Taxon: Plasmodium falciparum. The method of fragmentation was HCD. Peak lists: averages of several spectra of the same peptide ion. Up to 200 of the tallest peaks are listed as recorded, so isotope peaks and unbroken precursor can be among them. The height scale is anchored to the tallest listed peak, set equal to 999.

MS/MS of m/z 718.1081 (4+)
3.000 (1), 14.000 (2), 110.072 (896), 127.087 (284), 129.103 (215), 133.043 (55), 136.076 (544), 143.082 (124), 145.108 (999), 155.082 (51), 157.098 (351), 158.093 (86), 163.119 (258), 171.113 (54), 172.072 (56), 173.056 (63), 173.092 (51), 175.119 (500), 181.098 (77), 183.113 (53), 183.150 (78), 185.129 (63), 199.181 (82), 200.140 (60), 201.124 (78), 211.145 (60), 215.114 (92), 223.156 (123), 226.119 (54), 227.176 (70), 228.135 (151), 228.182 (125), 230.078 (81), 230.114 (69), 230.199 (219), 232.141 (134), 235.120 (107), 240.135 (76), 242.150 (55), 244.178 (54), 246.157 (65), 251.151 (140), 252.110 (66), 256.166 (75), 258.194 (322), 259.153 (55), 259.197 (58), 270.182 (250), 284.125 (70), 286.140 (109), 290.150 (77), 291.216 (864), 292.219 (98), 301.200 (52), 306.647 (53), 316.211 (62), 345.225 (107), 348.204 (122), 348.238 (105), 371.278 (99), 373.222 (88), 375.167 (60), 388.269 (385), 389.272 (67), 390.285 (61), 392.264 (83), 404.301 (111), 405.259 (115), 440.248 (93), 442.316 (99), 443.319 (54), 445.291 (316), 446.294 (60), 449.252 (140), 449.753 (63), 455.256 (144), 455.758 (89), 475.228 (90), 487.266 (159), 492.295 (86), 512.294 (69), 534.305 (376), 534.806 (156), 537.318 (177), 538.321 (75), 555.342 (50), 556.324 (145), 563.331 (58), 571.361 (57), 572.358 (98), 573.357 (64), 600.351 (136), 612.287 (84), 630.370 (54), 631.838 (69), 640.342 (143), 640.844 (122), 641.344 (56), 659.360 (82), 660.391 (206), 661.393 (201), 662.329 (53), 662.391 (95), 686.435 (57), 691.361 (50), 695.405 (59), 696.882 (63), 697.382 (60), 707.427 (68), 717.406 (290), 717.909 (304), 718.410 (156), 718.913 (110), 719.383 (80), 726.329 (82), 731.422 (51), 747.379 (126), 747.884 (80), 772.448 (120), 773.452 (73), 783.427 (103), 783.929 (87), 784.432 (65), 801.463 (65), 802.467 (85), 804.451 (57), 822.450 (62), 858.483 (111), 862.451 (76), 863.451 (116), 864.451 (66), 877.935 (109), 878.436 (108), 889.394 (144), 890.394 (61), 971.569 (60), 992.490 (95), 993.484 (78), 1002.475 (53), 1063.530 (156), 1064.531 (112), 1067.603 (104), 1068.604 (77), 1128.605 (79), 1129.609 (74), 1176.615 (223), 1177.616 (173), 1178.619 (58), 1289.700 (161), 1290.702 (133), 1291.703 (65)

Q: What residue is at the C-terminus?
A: R (arginine).

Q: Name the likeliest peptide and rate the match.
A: [iTRAQ4plex]-IDNLYDDK[iTRAQ4plex]NNFNIIYNHNEGR
P(correct): 99%

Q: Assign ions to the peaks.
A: 145.108 -> tag ion; 110.072 -> immonium H; 136.076 -> immonium Y; 175.119 -> y1; 258.194 -> b1; 230.199 -> a1; 487.266 -> b3; 889.394 -> y7; 600.351 -> b4; 232.141 -> y2; 747.379 -> b10²⁺; 877.935 -> b12²⁺; 878.436 -> b12²⁺+i; 345.225 -> a2; 572.358 -> a4; 215.114 -> y2-NH3; 475.228 -> y4; 373.222 -> b2; 158.093 -> y1-NH3; 612.287 -> y5; 726.329 -> y6; 747.884 -> b10²⁺+i; 181.098 -> y3²⁺; 573.357 -> a4+i; 890.394 -> y7+i; 259.197 -> b1+i; 1002.475 -> y8; 306.647 -> y5²⁺

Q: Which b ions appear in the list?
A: b1, b2, b3, b4, b10 and b12.

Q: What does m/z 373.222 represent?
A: The peak at m/z 373.222 is assigned to b2, which represents the first 2 residues (ID), charge 1+.

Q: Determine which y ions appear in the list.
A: y1, y2, y3, y4, y5, y6, y7 and y8.